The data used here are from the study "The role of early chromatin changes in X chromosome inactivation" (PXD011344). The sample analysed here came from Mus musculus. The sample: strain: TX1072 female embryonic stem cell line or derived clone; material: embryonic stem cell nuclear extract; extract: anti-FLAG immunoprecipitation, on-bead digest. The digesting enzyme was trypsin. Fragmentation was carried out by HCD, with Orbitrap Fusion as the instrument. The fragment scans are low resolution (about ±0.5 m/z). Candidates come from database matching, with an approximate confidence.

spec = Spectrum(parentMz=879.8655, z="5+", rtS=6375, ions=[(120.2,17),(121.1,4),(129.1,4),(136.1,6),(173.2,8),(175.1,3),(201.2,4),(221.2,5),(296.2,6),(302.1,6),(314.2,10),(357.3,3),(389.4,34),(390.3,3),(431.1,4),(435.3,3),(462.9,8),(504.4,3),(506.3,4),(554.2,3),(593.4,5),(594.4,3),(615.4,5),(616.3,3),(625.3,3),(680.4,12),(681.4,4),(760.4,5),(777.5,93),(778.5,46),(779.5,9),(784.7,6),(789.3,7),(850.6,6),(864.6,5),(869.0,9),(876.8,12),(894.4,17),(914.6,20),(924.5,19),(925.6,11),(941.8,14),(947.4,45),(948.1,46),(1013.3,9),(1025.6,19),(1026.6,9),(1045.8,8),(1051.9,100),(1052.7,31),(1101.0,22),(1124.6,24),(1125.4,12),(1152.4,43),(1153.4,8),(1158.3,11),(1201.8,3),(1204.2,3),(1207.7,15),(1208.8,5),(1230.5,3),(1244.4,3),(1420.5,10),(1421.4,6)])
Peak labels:
* 175.1 = y1
* 435.3 = y3
* 506.3 = y4
* 593.4 = y5
* 680.4 = y6
* 777.5 = y7
* 389.4 = y7(2+)
* 924.5 = y8
* 462.9 = y8(2+)
* 1025.6 = y9
* 201.2 = b2
* 504.4 = b5
* 1230.5 = b11
* 1207.7 = b21(2+)
* 1420.5 = b26(2+)
* 947.4 = b26(3+)
* 1051.9 = b29(3+)
* 1101.0 = b30(3+)
* 1158.3 = b32(3+)
* 760.4 = y7-17
* 173.2 = a2
* 914.6 = y17(2+) or b25(3+)
* 1013.3 = y28(3+) or b28(3+)
* 1124.6 = b31(3+) or y21-18(2+)
* 120.2 = Imm-F
* 681.4 = y6 iso1
* 778.5 = y7 iso1
* 925.6 = y8 iso1
* 1026.6 = y9 iso1
Hits:
1) SLSDTIEKLKDEVLKETVTQRPGATVPTDFATFPSSAFLR 98%
Chemical formula: C196H316N50O64; Theoretical neutral mass: 4394.3009 Da; Bonds covered: 15 of 39; Protein's organism: Mus musculus; Order not shown by the fragments: S1-L2, S3-T5, I6-D11, E12-R21, P22-V26, P27-D29, F38-L39